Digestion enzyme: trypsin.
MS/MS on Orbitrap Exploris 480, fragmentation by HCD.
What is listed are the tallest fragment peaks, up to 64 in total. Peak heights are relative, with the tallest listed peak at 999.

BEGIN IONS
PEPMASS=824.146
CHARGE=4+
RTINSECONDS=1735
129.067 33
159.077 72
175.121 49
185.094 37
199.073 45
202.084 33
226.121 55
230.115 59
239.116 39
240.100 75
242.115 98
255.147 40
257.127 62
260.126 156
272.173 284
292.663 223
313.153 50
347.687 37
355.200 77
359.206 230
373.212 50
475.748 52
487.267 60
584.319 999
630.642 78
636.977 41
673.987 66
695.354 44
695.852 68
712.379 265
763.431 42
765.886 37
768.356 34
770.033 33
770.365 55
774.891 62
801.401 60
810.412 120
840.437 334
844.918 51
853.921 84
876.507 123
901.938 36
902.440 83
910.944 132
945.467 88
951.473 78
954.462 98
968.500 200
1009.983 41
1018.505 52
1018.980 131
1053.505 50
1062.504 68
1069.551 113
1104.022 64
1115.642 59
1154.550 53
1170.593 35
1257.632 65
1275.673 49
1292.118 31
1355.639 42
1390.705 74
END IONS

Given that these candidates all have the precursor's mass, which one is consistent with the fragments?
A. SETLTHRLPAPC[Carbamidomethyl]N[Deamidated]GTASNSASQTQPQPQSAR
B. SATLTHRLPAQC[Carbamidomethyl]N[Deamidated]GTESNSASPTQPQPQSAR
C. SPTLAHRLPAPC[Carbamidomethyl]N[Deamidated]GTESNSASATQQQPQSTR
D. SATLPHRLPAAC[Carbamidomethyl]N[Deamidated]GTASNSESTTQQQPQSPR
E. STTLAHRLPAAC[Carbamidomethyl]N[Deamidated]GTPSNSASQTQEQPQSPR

D, namely SATLPHRLPAAC[Carbamidomethyl]N[Deamidated]GTASNSESTTQQQPQSPR. b and y ions matched: 3 for A, 4 for B, 5 for C, 30 for D and 8 for E.

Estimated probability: 99%
Peak identities:
mz,ion
159.08,b2
175.12,y1
185.09,SP internal
202.08,SN internal
226.12,QP internal
230.12,TQ internal
242.12,b3-H2O
255.15,b7+++
257.13,QQ internal
260.13,b3
272.17,y2
292.66,y5++
313.15,PQS internal
347.69,y6-H2O++
355.20,b4-H2O
359.21,y3
373.21,b4
475.75,y8-H2O++
487.27,y4
584.32,y5
695.35,y6-NH3
695.85,b13++
712.38,y6
763.43,b7
765.89,b15-H2O++
774.89,b15++
801.40,b16-H2O++
810.41,b16++
840.44,y7
844.92,b17-H2O++
853.92,b17++
876.51,b8
901.94,b18-H2O++
902.44,b18-NH3++
910.94,b18++
945.47,b19-H2O++
951.47,y8-NH3
954.46,b19++
968.50,y8
1009.98,b20-H2O++
1018.98,b20++
1053.51,b21-H2O++
1062.50,b21++
1069.55,y9
1104.02,b22-H2O++
1115.64,b11
1154.55,b23-H2O++
1170.59,y10
1257.63,y11
1275.67,b12
1355.64,b26++
1390.71,b13